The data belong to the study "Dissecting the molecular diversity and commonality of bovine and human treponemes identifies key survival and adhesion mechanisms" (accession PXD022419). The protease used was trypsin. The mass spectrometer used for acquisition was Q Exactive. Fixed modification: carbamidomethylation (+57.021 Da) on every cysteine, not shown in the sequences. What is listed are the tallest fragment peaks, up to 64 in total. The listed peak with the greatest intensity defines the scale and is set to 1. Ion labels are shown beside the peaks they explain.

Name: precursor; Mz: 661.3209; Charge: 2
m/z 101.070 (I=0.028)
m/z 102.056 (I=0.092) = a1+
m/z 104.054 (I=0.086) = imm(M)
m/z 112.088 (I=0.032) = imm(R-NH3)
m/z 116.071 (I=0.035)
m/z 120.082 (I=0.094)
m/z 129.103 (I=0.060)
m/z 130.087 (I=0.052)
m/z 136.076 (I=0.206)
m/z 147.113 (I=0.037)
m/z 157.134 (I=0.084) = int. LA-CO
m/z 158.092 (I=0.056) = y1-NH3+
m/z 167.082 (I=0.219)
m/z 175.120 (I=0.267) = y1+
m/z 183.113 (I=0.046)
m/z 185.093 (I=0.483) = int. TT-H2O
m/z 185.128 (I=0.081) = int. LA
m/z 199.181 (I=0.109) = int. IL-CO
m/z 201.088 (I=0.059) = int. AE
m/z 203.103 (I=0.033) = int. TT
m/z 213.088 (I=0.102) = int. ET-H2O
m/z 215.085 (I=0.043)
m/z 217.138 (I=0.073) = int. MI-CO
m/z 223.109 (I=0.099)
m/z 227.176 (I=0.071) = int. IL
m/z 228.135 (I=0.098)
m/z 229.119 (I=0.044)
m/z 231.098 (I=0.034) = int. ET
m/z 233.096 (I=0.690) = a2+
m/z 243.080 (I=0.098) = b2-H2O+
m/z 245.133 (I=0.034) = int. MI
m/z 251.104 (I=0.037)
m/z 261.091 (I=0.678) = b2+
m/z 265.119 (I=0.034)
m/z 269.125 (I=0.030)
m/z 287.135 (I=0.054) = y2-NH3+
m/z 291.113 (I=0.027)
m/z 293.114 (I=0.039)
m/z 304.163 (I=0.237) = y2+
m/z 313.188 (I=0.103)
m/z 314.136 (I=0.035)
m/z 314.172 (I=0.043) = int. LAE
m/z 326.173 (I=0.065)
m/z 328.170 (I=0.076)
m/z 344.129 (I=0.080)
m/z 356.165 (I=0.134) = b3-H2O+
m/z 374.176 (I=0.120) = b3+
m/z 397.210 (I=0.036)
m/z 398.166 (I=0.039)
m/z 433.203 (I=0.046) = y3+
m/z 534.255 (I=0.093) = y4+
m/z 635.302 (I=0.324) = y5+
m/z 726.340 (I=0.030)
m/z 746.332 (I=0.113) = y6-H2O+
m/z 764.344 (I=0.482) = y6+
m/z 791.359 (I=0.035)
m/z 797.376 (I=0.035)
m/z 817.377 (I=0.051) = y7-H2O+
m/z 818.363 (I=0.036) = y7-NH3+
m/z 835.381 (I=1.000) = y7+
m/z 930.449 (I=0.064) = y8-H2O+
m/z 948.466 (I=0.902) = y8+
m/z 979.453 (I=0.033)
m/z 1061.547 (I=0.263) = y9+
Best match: EMILAETTEER
P(correct): 0.99
Alternatives: none found
Modifications: none | Calculated monoisotopic mass: 1320.6231 Da | Precursor mass error: +3.1 ppm | Matched intensity: 80% | Bonds covered: 9 of 10 | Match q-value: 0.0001 | Source protein: Pyruvate, phosphate dikinase (HMPREF9195_01616, A0AA87NSD1) | Position in protein: 566-576